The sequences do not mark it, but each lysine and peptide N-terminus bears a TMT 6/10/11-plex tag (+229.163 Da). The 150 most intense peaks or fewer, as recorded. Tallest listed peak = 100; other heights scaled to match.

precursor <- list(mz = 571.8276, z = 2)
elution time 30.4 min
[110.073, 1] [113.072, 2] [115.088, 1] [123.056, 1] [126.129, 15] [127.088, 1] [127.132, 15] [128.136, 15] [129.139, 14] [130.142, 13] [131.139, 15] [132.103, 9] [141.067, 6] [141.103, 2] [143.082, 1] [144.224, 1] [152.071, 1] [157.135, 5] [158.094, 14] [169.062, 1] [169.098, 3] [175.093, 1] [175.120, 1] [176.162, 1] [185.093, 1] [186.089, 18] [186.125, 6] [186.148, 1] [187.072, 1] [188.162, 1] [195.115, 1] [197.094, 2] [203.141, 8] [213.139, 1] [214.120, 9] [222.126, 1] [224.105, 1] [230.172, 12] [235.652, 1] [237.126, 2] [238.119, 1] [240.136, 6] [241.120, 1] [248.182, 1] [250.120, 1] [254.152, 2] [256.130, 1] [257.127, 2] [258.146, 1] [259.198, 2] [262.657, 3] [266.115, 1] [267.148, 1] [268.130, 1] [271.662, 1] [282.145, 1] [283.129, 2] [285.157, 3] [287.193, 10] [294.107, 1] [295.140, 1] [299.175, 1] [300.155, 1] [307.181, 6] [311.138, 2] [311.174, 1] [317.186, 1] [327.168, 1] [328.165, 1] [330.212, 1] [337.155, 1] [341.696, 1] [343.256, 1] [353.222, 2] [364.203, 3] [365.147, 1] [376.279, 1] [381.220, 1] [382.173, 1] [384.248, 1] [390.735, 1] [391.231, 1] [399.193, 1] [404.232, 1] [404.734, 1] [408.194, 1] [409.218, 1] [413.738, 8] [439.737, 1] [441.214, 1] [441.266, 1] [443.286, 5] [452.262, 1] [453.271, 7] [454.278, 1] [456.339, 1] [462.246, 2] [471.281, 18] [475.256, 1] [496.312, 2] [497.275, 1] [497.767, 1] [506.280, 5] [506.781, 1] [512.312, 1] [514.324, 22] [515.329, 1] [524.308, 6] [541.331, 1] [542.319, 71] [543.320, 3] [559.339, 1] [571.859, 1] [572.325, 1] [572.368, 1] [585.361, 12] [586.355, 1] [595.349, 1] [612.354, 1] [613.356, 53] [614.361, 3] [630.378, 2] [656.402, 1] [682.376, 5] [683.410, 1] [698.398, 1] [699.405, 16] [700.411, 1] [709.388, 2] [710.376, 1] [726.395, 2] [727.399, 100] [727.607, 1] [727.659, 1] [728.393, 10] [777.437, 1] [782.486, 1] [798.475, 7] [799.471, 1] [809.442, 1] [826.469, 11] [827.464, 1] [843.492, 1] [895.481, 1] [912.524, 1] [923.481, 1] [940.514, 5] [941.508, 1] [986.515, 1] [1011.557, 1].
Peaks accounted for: 132.103 (y1), 203.141 (y2), 317.186 (y3), 287.193 (b1), 384.248 (b2), 471.281 (b3), 542.319 (b4), 613.356 (b5), 727.399 (b6), 826.469 (b7), 940.514 (b8), 1011.557 (b9), 299.175 (y3-H2O), 300.155 (y3-NH3), 453.271 (b3-H2O), 524.308 (b4-H2O), 595.349 (b5-H2O), 709.388 (b6-H2O), 710.376 (b6-NH3), 809.442 (b7-NH3), 923.481 (b8-NH3), 259.198 (a1), 443.286 (a3), 514.324 (a4), 585.361 (a5), 699.405 (a6), 798.475 (a7), 912.524 (a8), 115.088 (int. AA-CO), 143.082 (int. AA), 158.094 (int. AN-CO), 185.093 (int. PS), 186.089 (int. AN), 186.125 (int. NV-CO), 214.120 (int. NV), 238.119 (int. PSA-H2O), 256.130 (int. PSA), 257.127 (int. AAN), 285.157 (int. ANV), 327.168 (int. PSAA), 328.165 (int. NVN), 441.214 (int. PSAAN), 230.172 (whole tag), 126.129 (reporter), 127.132 (reporter), 128.136 (reporter), 129.139 (reporter), 130.142 (reporter), 131.139 (reporter), 454.278 (b3-H2O M+1), 515.329 (a4 M+1), 543.320 (b4 M+1), 614.361 (b5 M+1), 700.411 (a6 M+1)
Best match: GPSAANVNAI
How sure: 0.99
Calculated monoisotopic mass: 1141.6294 Da; Matched intensity: 80%; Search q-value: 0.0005; Order not shown by the fragments: none

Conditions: For digestion, trypsin was used. Fragmentation | HCD.